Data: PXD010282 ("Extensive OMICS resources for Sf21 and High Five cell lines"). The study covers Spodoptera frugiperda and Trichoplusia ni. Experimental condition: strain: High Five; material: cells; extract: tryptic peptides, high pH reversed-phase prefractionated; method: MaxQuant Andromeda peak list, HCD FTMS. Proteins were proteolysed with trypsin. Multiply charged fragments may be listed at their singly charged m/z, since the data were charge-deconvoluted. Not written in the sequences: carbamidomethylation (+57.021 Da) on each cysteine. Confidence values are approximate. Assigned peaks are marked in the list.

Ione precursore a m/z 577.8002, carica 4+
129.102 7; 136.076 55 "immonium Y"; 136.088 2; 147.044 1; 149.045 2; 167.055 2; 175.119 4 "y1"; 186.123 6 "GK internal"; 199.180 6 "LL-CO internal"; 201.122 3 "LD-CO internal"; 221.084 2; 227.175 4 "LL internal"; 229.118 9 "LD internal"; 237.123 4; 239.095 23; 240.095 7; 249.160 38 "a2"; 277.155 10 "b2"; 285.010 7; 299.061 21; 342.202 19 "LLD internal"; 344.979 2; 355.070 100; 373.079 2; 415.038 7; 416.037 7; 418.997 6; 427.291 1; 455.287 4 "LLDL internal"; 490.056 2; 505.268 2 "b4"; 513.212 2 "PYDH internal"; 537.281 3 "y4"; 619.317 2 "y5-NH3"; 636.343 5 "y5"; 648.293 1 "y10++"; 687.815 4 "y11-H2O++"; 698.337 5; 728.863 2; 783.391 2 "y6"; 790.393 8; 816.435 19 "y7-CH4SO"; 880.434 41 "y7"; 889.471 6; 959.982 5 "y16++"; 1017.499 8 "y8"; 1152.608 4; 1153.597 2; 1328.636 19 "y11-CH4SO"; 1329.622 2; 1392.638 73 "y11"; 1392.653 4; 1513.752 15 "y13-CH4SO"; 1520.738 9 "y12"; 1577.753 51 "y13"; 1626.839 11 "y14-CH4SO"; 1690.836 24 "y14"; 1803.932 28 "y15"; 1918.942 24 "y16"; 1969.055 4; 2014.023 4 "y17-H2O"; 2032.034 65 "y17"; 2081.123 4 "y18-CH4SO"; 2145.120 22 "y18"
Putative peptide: YLLDLLGKPYDHPM[+15.9949]VQAYR, 99%
Modifications: oxidation on M14; Elemental formula: C107H162N26O29S; Precursor mass error: -0.2 ppm; Intensity explained: 71%; Source protein: Hypoxia up-regulated protein 1 (LOC113508064, A0A7E5X2D5); Organism: Trichoplusia ni; Precursor neutral mass: 2307.172 Da; Stretches of unproven order: Y10-D11, Q16-Y18